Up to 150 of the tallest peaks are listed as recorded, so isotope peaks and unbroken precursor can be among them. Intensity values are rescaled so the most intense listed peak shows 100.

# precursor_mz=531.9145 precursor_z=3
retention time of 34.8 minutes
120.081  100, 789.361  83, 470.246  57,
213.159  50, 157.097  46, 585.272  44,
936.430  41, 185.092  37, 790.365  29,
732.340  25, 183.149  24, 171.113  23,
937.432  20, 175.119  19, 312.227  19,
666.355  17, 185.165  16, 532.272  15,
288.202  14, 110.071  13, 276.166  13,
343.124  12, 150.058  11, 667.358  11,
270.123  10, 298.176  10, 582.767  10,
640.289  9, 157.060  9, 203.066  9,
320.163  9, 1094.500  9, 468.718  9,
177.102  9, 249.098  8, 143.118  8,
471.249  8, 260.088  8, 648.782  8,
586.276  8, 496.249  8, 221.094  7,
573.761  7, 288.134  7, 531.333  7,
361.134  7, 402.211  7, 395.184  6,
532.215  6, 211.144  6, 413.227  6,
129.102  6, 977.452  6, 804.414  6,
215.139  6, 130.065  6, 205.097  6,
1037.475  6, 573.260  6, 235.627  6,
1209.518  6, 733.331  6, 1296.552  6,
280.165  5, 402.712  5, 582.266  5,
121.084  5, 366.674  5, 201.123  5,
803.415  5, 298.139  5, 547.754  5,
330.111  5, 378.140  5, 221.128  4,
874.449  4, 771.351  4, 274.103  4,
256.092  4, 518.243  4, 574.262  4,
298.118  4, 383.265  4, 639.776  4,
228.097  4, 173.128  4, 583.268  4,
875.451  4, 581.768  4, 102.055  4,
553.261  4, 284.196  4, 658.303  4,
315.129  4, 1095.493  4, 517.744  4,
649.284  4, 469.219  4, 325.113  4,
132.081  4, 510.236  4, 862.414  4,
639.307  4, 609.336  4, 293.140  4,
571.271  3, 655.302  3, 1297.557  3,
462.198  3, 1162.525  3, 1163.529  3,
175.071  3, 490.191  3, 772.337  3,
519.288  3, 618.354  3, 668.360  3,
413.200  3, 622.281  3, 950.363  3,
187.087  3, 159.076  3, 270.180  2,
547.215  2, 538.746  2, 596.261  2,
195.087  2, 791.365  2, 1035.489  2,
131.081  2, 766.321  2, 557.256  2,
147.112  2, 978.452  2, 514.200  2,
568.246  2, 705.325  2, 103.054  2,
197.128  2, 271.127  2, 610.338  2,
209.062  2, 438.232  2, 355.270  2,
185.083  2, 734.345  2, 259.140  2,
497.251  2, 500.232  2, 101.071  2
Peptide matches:
* SPISN(+0.98)GTFGFDGHTR (confidence 0.98)
Modified residues: deamidation on N5
Theoretical neutral mass: 1592.7219 Da
Error: -0.2 ppm
Share of listed intensity explained: 61%
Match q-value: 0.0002
Taxon: Homo sapiens
Neutral mass: 1592.722 Da
Order not shown by the fragments: S1-P2
Marked peaks: H immonium (110.071), F immonium (120.081), F immonium iso1 (121.084), internal GT-CO (131.081), a2 (157.097), internal GT (159.076), internal IS-CO (173.128), internal SN(+0.98)-CO (175.071), y1 (175.119), internal FG-CO (177.102), internal PI-CO (183.149), b2 (185.092), internal GH (195.087), internal IS (201.123), internal SN(+0.98) (203.066), internal FG (205.097), internal PI (211.144), y4²⁺ (235.627), internal N(+0.98)GT-H2O (256.092), y2-NH3 (259.140), internal SN(+0.98)G (260.088), a3 (270.180), internal N(+0.98)GT (274.103), y2 (276.166), b3-H2O (280.165), y5²⁺ (293.140), b3 (298.176), internal SN(+0.98)GT (361.134), y6²⁺ (366.674), y7²⁺ (395.184), internal PISN(+0.98) (413.200), y3 (413.227), y8²⁺ (468.718), y8²⁺ iso1 (469.219), y4 (470.246), y4 iso1 (471.249), b5 (500.232), y9-H2O²⁺ (510.236), y10-H2O²⁺ (538.746), y10²⁺ (547.754), b6 (557.256), y5-NH3 (568.246), internal PISN(+0.98)GT (571.271), y5 (585.272), y5 iso1 (586.276), y11-H2O²⁺ (596.261), y12-H2O²⁺ (639.776), b7-H2O (640.289), y12²⁺ (648.782), y12²⁺ iso1 (649.284), b7 (658.303), y13²⁺ (705.325), y6 (732.340), y7-H2O (771.351), y7-NH3 (772.337), y7 (789.361), y7 iso1 (790.365), y7 iso2 (791.365), y8 (936.430), y8 iso1 (937.432), y9 (1037.475), y10 (1094.500), y11 (1209.518), y12 (1296.552), y12 iso1 (1297.557)

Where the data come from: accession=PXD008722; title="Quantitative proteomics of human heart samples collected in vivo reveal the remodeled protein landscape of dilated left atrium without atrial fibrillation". The sample under study is from Homo sapiens. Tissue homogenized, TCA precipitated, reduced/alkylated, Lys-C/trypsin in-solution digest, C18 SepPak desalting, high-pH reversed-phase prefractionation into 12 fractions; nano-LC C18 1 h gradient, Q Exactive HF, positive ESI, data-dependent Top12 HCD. The sample: material: right atrium biopsy; clinical group: mitral valve regurgitation; fraction: 12. Cleaved with trypsin. Fragmentation type: HCD.